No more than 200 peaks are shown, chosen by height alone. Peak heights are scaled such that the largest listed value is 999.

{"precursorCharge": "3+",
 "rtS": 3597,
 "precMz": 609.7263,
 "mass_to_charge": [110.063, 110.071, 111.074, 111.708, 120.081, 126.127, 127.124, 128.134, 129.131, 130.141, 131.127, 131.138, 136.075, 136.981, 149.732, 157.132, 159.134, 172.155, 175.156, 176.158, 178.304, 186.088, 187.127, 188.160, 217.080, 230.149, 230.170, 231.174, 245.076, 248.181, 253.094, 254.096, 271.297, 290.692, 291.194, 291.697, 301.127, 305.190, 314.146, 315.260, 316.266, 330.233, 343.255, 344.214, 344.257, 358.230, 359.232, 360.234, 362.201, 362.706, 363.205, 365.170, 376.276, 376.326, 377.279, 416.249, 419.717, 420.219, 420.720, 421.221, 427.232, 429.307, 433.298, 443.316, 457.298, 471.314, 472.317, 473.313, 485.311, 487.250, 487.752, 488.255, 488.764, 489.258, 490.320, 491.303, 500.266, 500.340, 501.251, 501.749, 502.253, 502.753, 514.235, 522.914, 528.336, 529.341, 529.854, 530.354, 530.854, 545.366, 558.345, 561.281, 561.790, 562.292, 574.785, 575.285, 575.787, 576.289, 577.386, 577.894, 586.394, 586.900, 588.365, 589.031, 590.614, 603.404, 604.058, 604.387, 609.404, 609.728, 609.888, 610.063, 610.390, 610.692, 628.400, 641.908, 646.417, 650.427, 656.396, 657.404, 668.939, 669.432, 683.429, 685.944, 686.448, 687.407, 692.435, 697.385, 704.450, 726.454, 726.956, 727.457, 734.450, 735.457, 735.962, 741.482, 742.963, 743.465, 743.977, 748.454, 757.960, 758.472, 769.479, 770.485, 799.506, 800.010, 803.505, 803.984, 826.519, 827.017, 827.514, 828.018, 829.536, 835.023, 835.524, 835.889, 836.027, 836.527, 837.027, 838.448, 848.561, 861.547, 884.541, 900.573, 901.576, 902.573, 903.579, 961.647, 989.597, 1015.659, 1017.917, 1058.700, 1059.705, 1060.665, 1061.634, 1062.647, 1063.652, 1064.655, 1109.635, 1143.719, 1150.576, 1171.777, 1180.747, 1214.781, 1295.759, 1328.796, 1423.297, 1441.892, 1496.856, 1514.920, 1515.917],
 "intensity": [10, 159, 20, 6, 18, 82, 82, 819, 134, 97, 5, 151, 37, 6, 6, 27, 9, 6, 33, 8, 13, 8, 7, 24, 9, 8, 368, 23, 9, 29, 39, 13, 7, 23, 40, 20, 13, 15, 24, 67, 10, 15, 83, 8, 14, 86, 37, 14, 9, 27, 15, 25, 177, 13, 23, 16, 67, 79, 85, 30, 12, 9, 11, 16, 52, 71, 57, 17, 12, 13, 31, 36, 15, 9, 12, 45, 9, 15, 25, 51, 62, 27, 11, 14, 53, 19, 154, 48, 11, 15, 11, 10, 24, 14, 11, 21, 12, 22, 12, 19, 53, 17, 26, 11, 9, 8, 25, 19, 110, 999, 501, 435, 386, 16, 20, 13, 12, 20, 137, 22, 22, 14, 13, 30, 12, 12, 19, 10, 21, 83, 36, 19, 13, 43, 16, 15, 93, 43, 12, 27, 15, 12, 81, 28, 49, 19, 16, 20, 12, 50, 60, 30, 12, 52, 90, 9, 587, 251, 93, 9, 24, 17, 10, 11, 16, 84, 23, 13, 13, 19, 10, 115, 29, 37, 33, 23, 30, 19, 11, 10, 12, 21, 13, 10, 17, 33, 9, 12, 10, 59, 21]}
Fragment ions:
- y1, 376.276
- y2, 491.303
- y3, 848.561
- y4, 961.647
- y5, 1058.700
- y5^2+, 529.854
- y6, 1171.777
- y6^2+, 586.394
- y7^2+, 650.427
- y8^2+, 685.944
- y9^2+, 742.963
- b1, 343.255
- b2, 457.298
- b3, 528.336
- b4, 656.396
- b5, 769.479
- b8^2+, 668.939
- b9^2+, 726.454
- y6-H2O^2+, 577.386
- y7-NH3^2+, 641.908
- y9-NH3^2+, 734.450
- a1, 315.260
- a2, 429.307
- a3, 500.340
- a4, 628.400
- a5, 741.482
- prec-NH3^3+, 604.058
- prec^3+, 609.728
- int NAQ, 314.146
- int NAQL, 427.232
- int PLK[+229.1629]D, 683.429
- cleaved tag, 230.170
- tag reporter, 126.127
- tag reporter, 127.124
- tag reporter, 128.134
- tag reporter, 129.131
- tag reporter, 130.141
- tag reporter, 131.138
- cleaved tag 13C, 231.174
- a1 13C, 316.266
- b1 13C, 344.257
- y1 13C, 377.279
- b3 13C, 529.341
- y5^2+ 13C, 530.354
- y5^2+ 13C2, 530.854
- y6^2+ 13C, 586.900
- prec^3+ 13C, 610.063
- b4 13C, 657.404
- y8^2+ 13C, 686.448
- b9^2+ 13C, 726.956
- b9^2+ 13C2, 727.457
- y9^2+ 13C, 743.465
- b5 13C, 770.485
- y5 13C, 1059.705
Ranked matches: {"[+229.1629]-INAQLPLK[+229.1629]DK[+229.1629]": "99%"}
Mods: a TMT 6/10/11-plex tag on the N-terminus, a TMT 6/10/11-plex tag on K8 and a TMT 6/10/11-plex tag on K10
Formula: C75[13C]12H150N17[15N]3O21
Calculated monoisotopic mass: 1826.1598 Da
Matched intensity: 50%
Backbone bonds with an ion: 9 of 9
Protein: Dephospho-CoA kinase domain-containing protein (Dcakd, Q8BHC4)
Residues: 159-168
Taxon: Mus musculus
Observed mass: 1826.157 Da
Stretches of unproven order: none

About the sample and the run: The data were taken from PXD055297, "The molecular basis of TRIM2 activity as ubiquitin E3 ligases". The study's record names Homo sapiens and Mus musculus. Experimental condition: method: TMT isobaric labelling, high pH reversed-phase fractionation, nanoLC-MS/MS DDA; fraction: fraction 7. For digestion, trypsin was used. Method used for fragmentation: HCD.